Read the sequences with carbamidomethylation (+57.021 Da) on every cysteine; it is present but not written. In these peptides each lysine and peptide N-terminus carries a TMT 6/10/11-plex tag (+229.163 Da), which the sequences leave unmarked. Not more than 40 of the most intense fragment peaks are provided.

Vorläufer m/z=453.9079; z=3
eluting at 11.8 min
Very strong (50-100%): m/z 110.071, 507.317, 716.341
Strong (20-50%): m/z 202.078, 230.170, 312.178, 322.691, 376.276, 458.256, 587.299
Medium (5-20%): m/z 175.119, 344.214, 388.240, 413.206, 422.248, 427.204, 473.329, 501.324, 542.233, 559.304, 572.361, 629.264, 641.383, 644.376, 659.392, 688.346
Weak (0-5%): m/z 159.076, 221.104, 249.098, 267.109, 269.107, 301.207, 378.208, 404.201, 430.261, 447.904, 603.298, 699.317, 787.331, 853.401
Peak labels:
- 110.07: Imm-H
- 230.17: intact tag
- 249.10: internal EH-18
- 267.11: internal EH
- 269.11: internal HM
- 322.69: y3^2
- 344.21: b1
- 376.28: y1
- 378.21: y4-18^2
- 427.20: b5^2
- 430.26: a2
- 447.90: p-18^3
- 458.26: b2
- 507.32: y2
- 559.30: a3
- 587.30: b3
- 644.38: y3
- 688.35: a4
- 699.32: b4-17
- 716.34: b4
- 853.40: b5
Putative peptide: NNEEHMK, probability 99%
Mods: only the fixed ones | Theoretical neutral mass: 1358.7018 Da | Error: +0.0 ppm | Share of listed intensity explained: 71% | Measured neutral mass: 1358.702 Da

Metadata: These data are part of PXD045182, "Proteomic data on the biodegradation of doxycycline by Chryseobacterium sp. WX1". organism=Chryseobacterium sp. P567. Recorded for this sample: strain: WX1; material: cells; time: 24 h; medium: doxycycline degradation medium. Proteins were subjected to digestion with trypsin. Recorded with HCD fragmentation (instrument: Orbitrap Exploris 480).